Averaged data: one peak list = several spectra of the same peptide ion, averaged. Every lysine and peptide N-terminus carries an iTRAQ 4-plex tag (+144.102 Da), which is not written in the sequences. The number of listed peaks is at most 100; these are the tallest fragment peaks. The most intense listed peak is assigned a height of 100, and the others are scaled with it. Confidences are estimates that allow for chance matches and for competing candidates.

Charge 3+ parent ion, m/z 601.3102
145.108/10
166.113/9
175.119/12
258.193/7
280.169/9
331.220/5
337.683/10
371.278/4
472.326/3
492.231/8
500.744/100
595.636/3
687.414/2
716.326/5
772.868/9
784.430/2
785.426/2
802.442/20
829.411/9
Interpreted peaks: 175.119 (y1 +R), 331.220 (y2 +R), 166.113 (y2^2), 280.169 (y4^2 +VE), 337.683 (y5^2 +D), 500.744 (y8^2 +PND), 716.326 (y12^2), 772.868 (y13^2 +L), 258.193 (b1 +I), 371.278 (b2 +L), 472.326 (b3 +T), 687.414 (b5 +NT), 802.442 (b6 +D), 492.231 (y8-NH3^2), 784.430 (b6-H2O), 595.636 (prec-NH3^3), 145.108 (intact tag)
Best hit: ILTNTDPNDDVERR
Chance of being right: 99%
Mods: only the fixed ones
Matched intensity: 95%
Cleavages seen: 9 of 13
Species: Plasmodium falciparum
Residues whose order the peaks leave open: N4-T5, P7-D9, V11-E12

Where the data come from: The specimen is from Plasmodium falciparum. Fragmentation used: HCD.